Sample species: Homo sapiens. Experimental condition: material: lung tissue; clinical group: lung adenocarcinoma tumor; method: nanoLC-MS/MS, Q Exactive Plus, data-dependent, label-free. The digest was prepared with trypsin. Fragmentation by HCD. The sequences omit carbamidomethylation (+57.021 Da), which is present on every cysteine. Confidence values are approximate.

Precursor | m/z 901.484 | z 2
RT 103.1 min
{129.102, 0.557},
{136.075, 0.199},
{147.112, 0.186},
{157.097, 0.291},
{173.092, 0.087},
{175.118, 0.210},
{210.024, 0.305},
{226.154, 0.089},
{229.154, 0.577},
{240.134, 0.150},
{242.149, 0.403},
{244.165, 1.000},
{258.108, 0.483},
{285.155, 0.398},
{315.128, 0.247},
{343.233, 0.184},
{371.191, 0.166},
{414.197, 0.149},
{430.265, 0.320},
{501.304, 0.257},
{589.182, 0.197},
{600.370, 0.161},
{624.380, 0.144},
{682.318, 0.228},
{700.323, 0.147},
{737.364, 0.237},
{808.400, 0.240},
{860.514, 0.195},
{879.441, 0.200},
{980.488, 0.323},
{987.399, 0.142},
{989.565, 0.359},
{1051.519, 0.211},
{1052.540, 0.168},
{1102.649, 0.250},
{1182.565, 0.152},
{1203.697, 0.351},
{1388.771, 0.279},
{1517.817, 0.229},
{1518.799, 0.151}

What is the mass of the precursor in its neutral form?
Take the m/z, subtract 1.00728, multiply what remains by 2, and you get 1800.953 Da.

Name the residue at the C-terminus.
Lysine (K)

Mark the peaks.
a1 = 129.10 | y1 = 147.11 | b1 = 157.10 | y2-H2O = 226.15 | y2 = 244.17 | int. QE = 258.11 | b2 = 285.16 | int. QEG = 315.13 | y3 = 343.23 | b3 = 414.20 | y4 = 430.27 | y5 = 501.30 | y6 = 600.37 | b6-H2O = 682.32 | b6 = 700.32 | y8 = 860.51 | y9 = 989.57 | y10 = 1102.65 | y11 = 1203.70 | y13 = 1388.77 | y14 = 1517.82

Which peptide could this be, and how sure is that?
(carb)-LQEGQTLEFLVASVPK (0.99)

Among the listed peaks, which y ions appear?
y1, y2, y3, y4, y5, y6, y8, y9, y10, y11, y13 and y14.

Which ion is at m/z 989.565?
The identity of the m/z 989.565 peak is y9: the last 9 residues (EFLVASVPK), charge 1+.

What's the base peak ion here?
m/z 244.165 is assigned as y2, that is, the last 2 residues (PK), charge 1+.